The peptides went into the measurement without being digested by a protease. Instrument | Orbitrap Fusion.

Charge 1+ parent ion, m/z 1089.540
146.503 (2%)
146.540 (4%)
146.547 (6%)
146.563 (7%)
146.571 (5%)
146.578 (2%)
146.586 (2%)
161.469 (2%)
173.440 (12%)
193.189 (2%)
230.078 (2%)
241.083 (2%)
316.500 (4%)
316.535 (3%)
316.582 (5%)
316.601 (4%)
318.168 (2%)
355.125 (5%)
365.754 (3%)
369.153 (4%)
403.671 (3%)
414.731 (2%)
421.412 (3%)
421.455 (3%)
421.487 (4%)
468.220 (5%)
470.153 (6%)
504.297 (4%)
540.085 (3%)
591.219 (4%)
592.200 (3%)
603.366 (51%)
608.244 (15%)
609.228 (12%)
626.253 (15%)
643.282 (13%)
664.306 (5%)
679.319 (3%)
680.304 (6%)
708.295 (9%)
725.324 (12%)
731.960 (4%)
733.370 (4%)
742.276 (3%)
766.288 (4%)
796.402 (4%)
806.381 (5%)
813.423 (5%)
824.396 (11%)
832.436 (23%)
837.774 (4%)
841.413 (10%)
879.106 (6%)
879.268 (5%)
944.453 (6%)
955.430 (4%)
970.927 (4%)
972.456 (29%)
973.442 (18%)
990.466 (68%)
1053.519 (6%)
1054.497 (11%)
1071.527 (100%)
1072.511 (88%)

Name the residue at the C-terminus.
Valine (V).

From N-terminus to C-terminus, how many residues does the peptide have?
Peptide length = 9 residues.

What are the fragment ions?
{"y5": 603.366, "y7": 832.436, "b5": 643.282, "b7": 841.413, "b8": 972.456, "y8-NH3": 944.453, "b4-NH3": 470.153, "b5-NH3": 626.253, "b6-NH3": 725.324, "b7-NH3": 824.396, "b8-NH3": 955.430, "a7": 813.423, "p-H2O": 1071.527, "p-NH3": 1072.511, "internal ND": 230.078}

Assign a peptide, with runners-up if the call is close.
QENDRVVMV [very strong, 99%]

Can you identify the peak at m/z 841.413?
You are looking at b7 at m/z 841.413, which corresponds to the first 7 residues (QENDRVV), charge 1+.

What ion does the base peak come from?
m/z 1071.527 corresponds to p-H2O, i.e. the whole peptide after loss of water.

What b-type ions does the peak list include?
b5, b7 and b8.

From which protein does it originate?
Tight junction protein 2 (TJP2, Q9UDY2), residues 80 to 88.